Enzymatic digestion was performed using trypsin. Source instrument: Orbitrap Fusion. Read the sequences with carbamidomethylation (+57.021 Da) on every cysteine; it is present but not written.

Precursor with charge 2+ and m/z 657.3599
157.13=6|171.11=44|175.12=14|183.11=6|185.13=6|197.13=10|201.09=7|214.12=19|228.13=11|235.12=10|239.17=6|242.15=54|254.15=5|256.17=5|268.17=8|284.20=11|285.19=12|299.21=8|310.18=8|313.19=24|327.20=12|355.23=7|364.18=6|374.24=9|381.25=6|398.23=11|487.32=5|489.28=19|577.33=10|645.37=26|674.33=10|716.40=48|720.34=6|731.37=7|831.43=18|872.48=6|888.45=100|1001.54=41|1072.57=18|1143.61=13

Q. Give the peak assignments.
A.
AL-CO internal 157.13
b2 171.11
y1 175.12
AL internal 185.13
AAA internal 214.12
IN internal 228.13
b3 242.15
AAL internal 256.17
a4 285.19
b4 313.19
AAAL internal 327.20
y4 489.28
y6 645.37
y7 716.40
y8 831.43
y9 888.45
y10 1001.54
y11 1072.57
y12 1143.61

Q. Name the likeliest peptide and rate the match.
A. VAAALGDAGVSINR
Reliability: confident, 99%

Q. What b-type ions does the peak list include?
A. b2, b3 and b4.